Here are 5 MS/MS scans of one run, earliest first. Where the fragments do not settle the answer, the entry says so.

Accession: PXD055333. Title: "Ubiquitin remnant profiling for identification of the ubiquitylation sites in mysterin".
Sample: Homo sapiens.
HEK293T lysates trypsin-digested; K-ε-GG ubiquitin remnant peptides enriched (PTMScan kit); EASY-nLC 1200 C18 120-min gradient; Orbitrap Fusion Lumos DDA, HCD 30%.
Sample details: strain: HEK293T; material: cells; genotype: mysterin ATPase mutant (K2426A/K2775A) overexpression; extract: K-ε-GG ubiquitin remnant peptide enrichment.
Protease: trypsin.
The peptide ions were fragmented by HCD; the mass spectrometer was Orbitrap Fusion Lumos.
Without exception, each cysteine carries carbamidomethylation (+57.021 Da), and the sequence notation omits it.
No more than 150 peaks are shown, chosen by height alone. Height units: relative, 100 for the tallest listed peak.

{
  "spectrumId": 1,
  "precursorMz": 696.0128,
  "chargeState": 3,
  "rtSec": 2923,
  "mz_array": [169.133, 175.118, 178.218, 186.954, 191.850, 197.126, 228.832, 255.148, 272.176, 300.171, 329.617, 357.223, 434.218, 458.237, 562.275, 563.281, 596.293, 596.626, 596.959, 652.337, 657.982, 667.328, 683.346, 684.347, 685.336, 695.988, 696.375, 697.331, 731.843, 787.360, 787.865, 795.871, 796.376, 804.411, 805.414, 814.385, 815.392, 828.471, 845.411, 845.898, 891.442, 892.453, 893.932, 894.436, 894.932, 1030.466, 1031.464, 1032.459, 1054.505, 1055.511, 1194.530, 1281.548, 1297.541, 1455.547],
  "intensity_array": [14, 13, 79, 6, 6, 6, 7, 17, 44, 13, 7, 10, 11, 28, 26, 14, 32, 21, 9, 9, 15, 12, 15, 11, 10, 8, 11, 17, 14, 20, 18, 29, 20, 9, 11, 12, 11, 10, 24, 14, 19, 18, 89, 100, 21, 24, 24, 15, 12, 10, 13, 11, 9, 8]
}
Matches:
#1 WLPVQESSTDDKK[GG]PGER | 65%
#2 WLPVQESSTDDK[GG]KPGER | 35%
The site of the modification is ambiguous.
Measured neutral mass: 2085.017 Da
Peak labels, taking the likeliest candidate: 894.436: y15++ isotope; 893.932: y15++; 272.176: a2; 596.293: y15+++; 795.871: y13++; 458.237: y4; 845.411: y14++; 894.932: y15++ 2nd isotope; 596.626: y15+++ isotope; 796.376: y13++ isotope; 787.360: y13-NH3++; 787.865: y13-NH3++ isotope; 683.346: y5-NH3; 731.843: y12++; 175.118: y1; 300.171: b2; 667.328: y11++; 684.347: y5-NH3 isotope; 828.471: y6; 596.959: y15+++ 2nd isotope

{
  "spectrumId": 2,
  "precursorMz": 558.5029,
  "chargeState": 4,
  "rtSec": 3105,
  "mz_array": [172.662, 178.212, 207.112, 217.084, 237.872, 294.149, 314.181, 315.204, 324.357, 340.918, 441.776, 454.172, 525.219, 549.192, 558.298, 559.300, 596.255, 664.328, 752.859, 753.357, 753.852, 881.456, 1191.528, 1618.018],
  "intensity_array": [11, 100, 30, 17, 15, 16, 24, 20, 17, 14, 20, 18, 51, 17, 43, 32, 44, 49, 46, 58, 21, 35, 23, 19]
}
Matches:
#1 AK[GG]LAEQAERYDDMAACM[Oxidation]K | 90%
Formula: C90H147N27O33S3
Error: +0.4 ppm
Measured neutral mass: 2229.982 Da
Residues whose order the peaks leave open: A1-K2, L3-D12, M17-K18
Peak labels: 753.357: b12++ isotope; 525.219: y4; 752.859: b12++; 596.255: y5; 314.181: b2; 753.852: b12++ 2nd isotope; 454.172: y3; 294.149: y2

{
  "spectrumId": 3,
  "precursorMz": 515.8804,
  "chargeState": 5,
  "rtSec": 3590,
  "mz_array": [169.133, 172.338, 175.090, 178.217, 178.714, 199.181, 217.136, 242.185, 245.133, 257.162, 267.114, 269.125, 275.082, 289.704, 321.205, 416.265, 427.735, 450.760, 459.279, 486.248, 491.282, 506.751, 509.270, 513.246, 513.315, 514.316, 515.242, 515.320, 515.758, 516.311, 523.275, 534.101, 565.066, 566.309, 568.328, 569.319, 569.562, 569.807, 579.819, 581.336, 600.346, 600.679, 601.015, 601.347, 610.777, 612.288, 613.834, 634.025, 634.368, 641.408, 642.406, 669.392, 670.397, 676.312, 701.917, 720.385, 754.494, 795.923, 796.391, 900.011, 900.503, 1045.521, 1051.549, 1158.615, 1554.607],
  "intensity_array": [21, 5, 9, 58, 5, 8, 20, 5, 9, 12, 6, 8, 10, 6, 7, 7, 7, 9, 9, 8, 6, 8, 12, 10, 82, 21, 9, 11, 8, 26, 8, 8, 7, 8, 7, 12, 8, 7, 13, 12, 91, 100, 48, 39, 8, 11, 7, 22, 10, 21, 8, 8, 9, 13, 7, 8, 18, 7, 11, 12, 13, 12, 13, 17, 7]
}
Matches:
#1 IMGPNYTPGK[GG]KEDLYLKPIQR | 75%
#2 IMGPNYTPGKK[GG]EDLYLKPIQR | 25%
The site of the modification is ambiguous.
Measured neutral mass: 2574.366 Da
Peak labels, taking the likeliest candidate: 600.679: y14+++ isotope; 600.346: y14+++; 513.315: y4; 601.015: y14+++ 2nd isotope; 601.347: y14+++ 3rd isotope; 634.025: y15+++; 641.408: y5; 514.316: y4 isotope; 217.136: a2; 754.494: y6; 676.312: b6; 900.011: y14++; 257.162: y4++; 515.320: y4 2nd isotope; 513.246: b5; 450.760: y7-NH3++; 459.279: y7++; 245.133: b2; 269.125: int GPN; 642.406: y5 isotope; 321.205: y5++; 416.265: y3; 701.917: y11++; 242.185: int LK

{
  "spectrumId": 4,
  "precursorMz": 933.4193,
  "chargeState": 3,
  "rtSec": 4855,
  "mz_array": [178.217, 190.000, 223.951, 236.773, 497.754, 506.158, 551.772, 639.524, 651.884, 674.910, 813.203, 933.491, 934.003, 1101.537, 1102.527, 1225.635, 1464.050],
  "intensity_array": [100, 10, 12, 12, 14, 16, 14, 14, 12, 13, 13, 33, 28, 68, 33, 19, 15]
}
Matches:
#1 CSEEDLK[GG]AIQDM[Oxidation]FPNMDQEVIR | 60%
Measured neutral mass: 2797.236 Da
Peak labels: 1101.537: y9; 506.158: b4

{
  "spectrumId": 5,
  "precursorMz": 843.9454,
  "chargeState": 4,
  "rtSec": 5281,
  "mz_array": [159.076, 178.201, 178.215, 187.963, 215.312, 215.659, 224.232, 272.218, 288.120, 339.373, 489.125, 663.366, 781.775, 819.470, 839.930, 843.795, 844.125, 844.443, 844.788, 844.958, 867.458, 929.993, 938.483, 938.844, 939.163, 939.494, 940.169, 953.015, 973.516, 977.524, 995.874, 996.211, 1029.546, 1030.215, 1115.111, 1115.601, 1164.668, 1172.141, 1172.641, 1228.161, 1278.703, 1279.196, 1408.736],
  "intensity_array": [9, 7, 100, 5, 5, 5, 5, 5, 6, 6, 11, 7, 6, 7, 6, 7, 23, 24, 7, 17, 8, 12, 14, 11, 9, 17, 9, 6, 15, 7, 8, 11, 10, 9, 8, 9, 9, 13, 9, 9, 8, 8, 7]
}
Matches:
#1 TGETGIEETILEGHLGVTK[GG]ELLAFQTSEKK | 90%
Formula: C147H242N38O52
Error: +1.9 ppm
Measured neutral mass: 3371.752 Da
Residues whose order the peaks leave open: T1-G2, T4-I6, E12-E20, F24-K30
Peak labels: 938.483: y8; 938.844: y24+++; 1228.161: y21++; 159.076: b2; 1164.668: y10; 1279.196: y22++ isotope; 1115.111: y19++; 1278.703: y22++; 867.458: y7; 288.120: b3